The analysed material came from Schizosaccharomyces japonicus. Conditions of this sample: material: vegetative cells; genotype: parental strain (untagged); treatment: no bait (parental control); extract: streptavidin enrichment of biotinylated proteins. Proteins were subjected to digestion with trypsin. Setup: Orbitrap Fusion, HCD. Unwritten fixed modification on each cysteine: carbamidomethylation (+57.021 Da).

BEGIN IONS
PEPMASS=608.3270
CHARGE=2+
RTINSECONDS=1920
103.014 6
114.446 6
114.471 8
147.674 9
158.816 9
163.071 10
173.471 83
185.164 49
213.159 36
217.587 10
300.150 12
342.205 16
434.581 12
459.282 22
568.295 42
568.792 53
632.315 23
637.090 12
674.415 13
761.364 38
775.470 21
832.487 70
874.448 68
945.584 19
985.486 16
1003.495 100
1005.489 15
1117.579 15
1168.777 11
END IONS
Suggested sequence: VLEIEEEQVK (0.90)
Modified residues: none
Molecular formula: C53H90N12O20
Calculated monoisotopic mass: 1214.6394 Da
Precursor mass error: +0.0 ppm
Protein: T-complex protein 1 subunit gamma (cct3, B6K4K7)
Species: Schizosaccharomyces japonicus
Observed mass: 1214.639 Da
Assignments: 1003.495: y8 | 874.448: y7 | 185.164: a2 | 761.364: y6 | 213.159: b2 | 632.315: y5 | 342.205: b3 | 985.486: y8-H2O